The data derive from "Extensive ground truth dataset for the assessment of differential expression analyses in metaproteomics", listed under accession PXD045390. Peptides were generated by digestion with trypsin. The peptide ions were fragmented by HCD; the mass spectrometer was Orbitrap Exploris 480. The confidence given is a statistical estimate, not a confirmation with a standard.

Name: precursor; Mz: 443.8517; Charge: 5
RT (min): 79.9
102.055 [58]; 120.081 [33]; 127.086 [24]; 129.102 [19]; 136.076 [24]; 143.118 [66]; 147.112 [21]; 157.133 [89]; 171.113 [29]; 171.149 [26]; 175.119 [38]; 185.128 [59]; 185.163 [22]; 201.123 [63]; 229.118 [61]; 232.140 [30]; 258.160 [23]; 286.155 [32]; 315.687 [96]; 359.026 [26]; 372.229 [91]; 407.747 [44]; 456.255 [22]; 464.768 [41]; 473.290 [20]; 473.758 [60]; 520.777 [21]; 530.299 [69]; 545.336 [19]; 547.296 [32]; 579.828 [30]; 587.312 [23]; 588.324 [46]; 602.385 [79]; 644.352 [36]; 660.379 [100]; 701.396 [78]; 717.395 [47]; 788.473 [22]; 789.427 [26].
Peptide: VVLDRHPEIVENAIEAVRR (good, 90%)
Elemental formula: C96H163N31O29
Calculated monoisotopic mass: 2214.2233 Da
Precursor error: -0.5 ppm
Bonds covered: 8 of 18
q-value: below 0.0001
Residues whose order the peaks leave open: V1-E8, E15-R18
What each peak is:
ion	m/z
y1+	175.119
y5++	315.687
y6++	372.229
y7++	407.747
y8++	464.768
b8++	473.758
b9++	530.299
b10++	579.828
b11++	644.352
y8-NH3++	456.255
y9-NH3++	520.777
a2+	171.149
imm(E)	102.055